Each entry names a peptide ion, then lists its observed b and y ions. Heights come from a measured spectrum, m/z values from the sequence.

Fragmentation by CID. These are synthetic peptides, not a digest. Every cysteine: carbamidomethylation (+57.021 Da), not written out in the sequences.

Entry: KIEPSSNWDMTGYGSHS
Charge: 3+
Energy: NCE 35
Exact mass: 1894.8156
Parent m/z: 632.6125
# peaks
m/z=1057.4949 ab=9 label=b9
m/z=954.3622 ab=9 label=y9
m/z=895.8938 ab=26 label=b16++
m/z=884.3676 ab=52 label=y16++
m/z=839.3352 ab=39 label=y8
m/z=827.8256 ab=30 label=y15++
m/z=827.3643 ab=100 label=b15++
m/z=783.8483 ab=17 label=b14++
m/z=763.3043 ab=22 label=y14++
m/z=756.3887 ab=13 label=b7
m/z=755.3376 ab=39 label=b13++
m/z=708.2947 ab=22 label=y7
m/z=673.8059 ab=26 label=b12++
m/z=645.2952 ab=35 label=b11++
m/z=607.2471 ab=48 label=y6
m/z=594.7713 ab=26 label=b10++
m/z=570.7244 ab=13 label=y10++
m/z=555.3137 ab=4 label=b5
m/z=550.2256 ab=26 label=y5
m/z=529.2511 ab=17 label=b9++
m/z=471.7376 ab=9 label=b8++
m/z=468.2816 ab=4 label=b4
m/z=420.1713 ab=4 label=y8++
m/z=387.1623 ab=17 label=y4
m/z=371.2289 ab=22 label=b3
m/z=354.6510 ab=9 label=y7++
m/z=242.1863 ab=4 label=b2
$$$$

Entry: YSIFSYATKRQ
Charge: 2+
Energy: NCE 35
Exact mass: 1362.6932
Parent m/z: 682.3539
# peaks
m/z=1217.6313 ab=12 label=b10
m/z=1200.6372 ab=3 label=y10
m/z=1113.6051 ab=8 label=y9
m/z=1061.5303 ab=2 label=b9
m/z=1000.5211 ab=79 label=y8
m/z=933.4352 ab=2 label=b8
m/z=853.4526 ab=100 label=y7
m/z=832.3876 ab=3 label=b7
m/z=766.4206 ab=66 label=y6
m/z=761.3505 ab=3 label=b6
m/z=609.3193 ab=97 label=b10++
m/z=603.3573 ab=54 label=y5
m/z=600.8222 ab=49 label=y10++
m/z=598.2871 ab=5 label=b5
m/z=557.3062 ab=70 label=y9++
m/z=532.3202 ab=35 label=y4
m/z=531.2687 ab=3 label=b9++
m/z=511.2551 ab=4 label=b4
m/z=500.7642 ab=56 label=y8++
m/z=431.2725 ab=12 label=y3
m/z=427.2299 ab=11 label=y7++
m/z=383.7140 ab=2 label=y6++
m/z=364.1867 ab=5 label=b3
m/z=303.1775 ab=13 label=y2
m/z=302.1823 ab=2 label=y5++
m/z=251.1026 ab=8 label=b2
$$$$

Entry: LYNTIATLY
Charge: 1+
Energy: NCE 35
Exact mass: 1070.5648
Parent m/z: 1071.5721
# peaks
m/z=890.4982 ab=100 label=b8
m/z=777.4141 ab=18 label=b7
m/z=676.3665 ab=10 label=b6
m/z=605.3293 ab=16 label=b5
m/z=492.2453 ab=2 label=b4
$$$$

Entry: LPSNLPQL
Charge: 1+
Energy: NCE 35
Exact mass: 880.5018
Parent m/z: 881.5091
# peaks
m/z=768.4250 ab=15 label=y7
m/z=750.4145 ab=41 label=b7
m/z=671.3723 ab=4 label=y6
m/z=622.3559 ab=7 label=b6
m/z=584.3402 ab=2 label=y5
m/z=525.3031 ab=100 label=b5
m/z=470.2973 ab=6 label=y4
m/z=412.2191 ab=33 label=b4
m/z=357.2133 ab=47 label=y3
m/z=298.1761 ab=3 label=b3
$$$$

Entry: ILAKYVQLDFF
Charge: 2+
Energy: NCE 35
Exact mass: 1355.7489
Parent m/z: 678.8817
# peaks
m/z=1191.6772 ab=13 label=b10
m/z=1130.5880 ab=24 label=y9
m/z=1059.5509 ab=5 label=y8
m/z=1044.6088 ab=86 label=b9
m/z=931.4560 ab=11 label=y7
m/z=929.5818 ab=60 label=b8
m/z=816.4978 ab=55 label=b7
m/z=768.3926 ab=5 label=y6
m/z=688.4392 ab=45 label=b6
m/z=669.3243 ab=47 label=y5
m/z=622.3397 ab=28 label=y10++
m/z=596.3422 ab=100 label=b10++
m/z=589.3708 ab=8 label=b5
m/z=565.7977 ab=7 label=y9++
m/z=541.2657 ab=29 label=y4
m/z=530.2791 ab=4 label=y8++
m/z=522.8080 ab=62 label=b9++
m/z=465.2946 ab=2 label=b8++
m/z=428.1816 ab=13 label=y3
m/z=426.3075 ab=6 label=b4
m/z=408.7525 ab=2 label=b7++
m/z=313.1547 ab=35 label=y2
m/z=298.2125 ab=3 label=b3
m/z=227.1754 ab=7 label=b2
$$$$

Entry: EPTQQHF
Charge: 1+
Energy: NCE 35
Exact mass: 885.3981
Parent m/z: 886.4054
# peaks
m/z=757.3628 ab=100 label=y6
m/z=721.3264 ab=46 label=b6
m/z=660.3100 ab=43 label=y5
m/z=584.2675 ab=15 label=b5
m/z=559.2623 ab=22 label=y4
m/z=431.2037 ab=2 label=y3
m/z=303.1452 ab=12 label=y2
$$$$

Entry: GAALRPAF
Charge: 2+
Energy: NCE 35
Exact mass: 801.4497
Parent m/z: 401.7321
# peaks
m/z=674.3984 ab=96 label=y6
m/z=637.3780 ab=33 label=b7
m/z=603.3613 ab=69 label=y5
m/z=566.3409 ab=1 label=b6
m/z=490.2773 ab=89 label=y4
m/z=469.2881 ab=79 label=b5
m/z=373.2214 ab=6 label=y7++
m/z=337.7029 ab=100 label=y6++
m/z=334.1761 ab=69 label=y3
m/z=319.1927 ab=7 label=b7++
m/z=313.1870 ab=32 label=b4
m/z=302.1843 ab=1 label=y5++
m/z=283.6741 ab=2 label=b6++
m/z=237.1234 ab=5 label=y2
m/z=235.1477 ab=12 label=b5++
m/z=200.1030 ab=36 label=b3
m/z=166.0863 ab=21 label=y1
m/z=129.0659 ab=21 label=b2
$$$$

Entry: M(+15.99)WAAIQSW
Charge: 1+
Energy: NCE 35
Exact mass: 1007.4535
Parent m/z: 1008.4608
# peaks
m/z=861.4254 ab=2 label=y7
m/z=804.3709 ab=79 label=b7
m/z=717.3389 ab=65 label=b6
m/z=675.3461 ab=17 label=y6
m/z=604.3090 ab=18 label=y5
m/z=589.2803 ab=100 label=b5
m/z=533.2719 ab=10 label=y4
m/z=476.1962 ab=53 label=b4
m/z=420.1878 ab=6 label=y3
m/z=405.1591 ab=34 label=b3
m/z=334.1220 ab=16 label=b2
$$$$

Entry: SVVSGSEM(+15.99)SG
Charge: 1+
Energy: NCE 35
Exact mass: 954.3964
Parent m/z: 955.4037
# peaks
m/z=880.3717 ab=31 label=b9
m/z=793.3397 ab=31 label=b8
m/z=769.3033 ab=69 label=y8
m/z=670.2349 ab=100 label=y7
m/z=646.3043 ab=12 label=b7
m/z=583.2028 ab=16 label=y6
m/z=526.1813 ab=7 label=y5
m/z=517.2617 ab=2 label=b6
m/z=439.1493 ab=7 label=y4
m/z=430.2296 ab=1 label=b5
m/z=310.1067 ab=4 label=y3
$$$$

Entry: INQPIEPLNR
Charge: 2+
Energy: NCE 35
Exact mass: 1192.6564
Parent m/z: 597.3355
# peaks
m/z=1019.5520 ab=2 label=b9
m/z=966.5367 ab=7 label=y8
m/z=905.5091 ab=1 label=b8
m/z=838.4781 ab=100 label=y7
m/z=741.4254 ab=4 label=y6
m/z=695.3723 ab=16 label=b6
m/z=628.3413 ab=13 label=y5
m/z=566.3297 ab=7 label=b5
m/z=540.7935 ab=6 label=y9++
m/z=499.2987 ab=33 label=y4
m/z=483.7720 ab=25 label=y8++
m/z=419.7427 ab=2 label=y7++
m/z=356.1928 ab=28 label=b3
m/z=228.1343 ab=7 label=b2
$$$$

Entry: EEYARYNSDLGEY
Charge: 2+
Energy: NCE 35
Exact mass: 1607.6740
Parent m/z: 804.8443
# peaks
m/z=1427.6074 ab=5 label=b12
m/z=1350.5961 ab=5 label=y11
m/z=1298.5648 ab=12 label=b11
m/z=1241.5433 ab=59 label=b10
m/z=1187.5327 ab=7 label=y10
m/z=1128.4592 ab=29 label=b9
m/z=1116.4956 ab=10 label=y9
m/z=1013.4323 ab=14 label=b8
m/z=960.3945 ab=11 label=y8
m/z=926.4003 ab=24 label=b7
m/z=812.3574 ab=9 label=b6
m/z=797.3312 ab=2 label=y7
m/z=740.3230 ab=4 label=y12++
m/z=714.3073 ab=100 label=b12++
m/z=683.2883 ab=16 label=y6
m/z=675.8017 ab=8 label=y11++
m/z=649.7860 ab=9 label=b11++
m/z=649.2940 ab=25 label=b5
m/z=621.2753 ab=12 label=b10++
m/z=596.2562 ab=7 label=y5
m/z=594.2700 ab=1 label=y10++
m/z=564.7333 ab=2 label=b9++
m/z=558.7515 ab=2 label=y9++
m/z=493.1929 ab=1 label=b4
m/z=481.2293 ab=10 label=y4
m/z=463.7038 ab=1 label=b7++
m/z=422.1558 ab=2 label=b3
m/z=368.1452 ab=11 label=y3
m/z=311.1237 ab=3 label=y2
m/z=259.0925 ab=1 label=b2
$$$$

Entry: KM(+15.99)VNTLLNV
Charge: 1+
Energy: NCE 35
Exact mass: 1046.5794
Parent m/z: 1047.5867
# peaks
m/z=930.5077 ab=94 label=b8
m/z=919.4918 ab=8 label=y8
m/z=816.4648 ab=100 label=b7
m/z=772.4564 ab=7 label=y7
m/z=703.3807 ab=46 label=b6
m/z=673.3879 ab=4 label=y6
m/z=590.2966 ab=6 label=b5
m/z=489.2490 ab=4 label=b4
m/z=375.2061 ab=2 label=b3
$$$$

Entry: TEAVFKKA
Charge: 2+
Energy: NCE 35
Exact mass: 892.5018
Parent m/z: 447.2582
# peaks
m/z=804.4614 ab=1 label=b7
m/z=792.4614 ab=2 label=y7
m/z=676.3665 ab=2 label=b6
m/z=663.4188 ab=100 label=y6
m/z=592.3817 ab=26 label=y5
m/z=548.2715 ab=4 label=b5
m/z=493.3133 ab=32 label=y4
m/z=402.7343 ab=11 label=b7++
m/z=401.2031 ab=9 label=b4
m/z=396.7343 ab=9 label=y7++
m/z=346.2449 ab=6 label=y3
m/z=332.2130 ab=23 label=y6++
m/z=302.1347 ab=29 label=b3
m/z=231.0975 ab=61 label=b2
m/z=218.1499 ab=10 label=y2
$$$$